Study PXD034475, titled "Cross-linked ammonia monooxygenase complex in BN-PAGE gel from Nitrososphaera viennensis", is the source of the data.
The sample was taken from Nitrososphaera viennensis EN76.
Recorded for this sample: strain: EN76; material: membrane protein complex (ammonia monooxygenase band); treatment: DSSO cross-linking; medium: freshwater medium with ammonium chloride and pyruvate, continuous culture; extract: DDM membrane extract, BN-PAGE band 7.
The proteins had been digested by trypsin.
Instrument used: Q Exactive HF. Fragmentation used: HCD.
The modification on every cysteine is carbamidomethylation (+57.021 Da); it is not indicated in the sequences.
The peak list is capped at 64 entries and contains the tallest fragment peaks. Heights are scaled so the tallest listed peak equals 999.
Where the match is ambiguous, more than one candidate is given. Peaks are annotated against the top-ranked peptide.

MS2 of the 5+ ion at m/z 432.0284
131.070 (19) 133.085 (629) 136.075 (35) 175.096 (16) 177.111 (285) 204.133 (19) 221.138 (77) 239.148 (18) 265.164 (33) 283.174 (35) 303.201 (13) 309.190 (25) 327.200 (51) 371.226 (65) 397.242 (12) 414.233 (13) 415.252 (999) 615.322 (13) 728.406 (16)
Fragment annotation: y2 at 204.133 | y3 at 303.201 | b5 at 615.322 | b6 at 728.406 | y4-NH3 at 414.233 | Y immonium at 136.075
Call: YPRPTLPAYM[+15.9949]T[-18.0106]PIEPQVGK (very low, 20%) / YPRPTLPAYM[+15.9949]TPIE[-18.0106]PQVGK (very low, 10%)
Observed mass: 2155.106 Da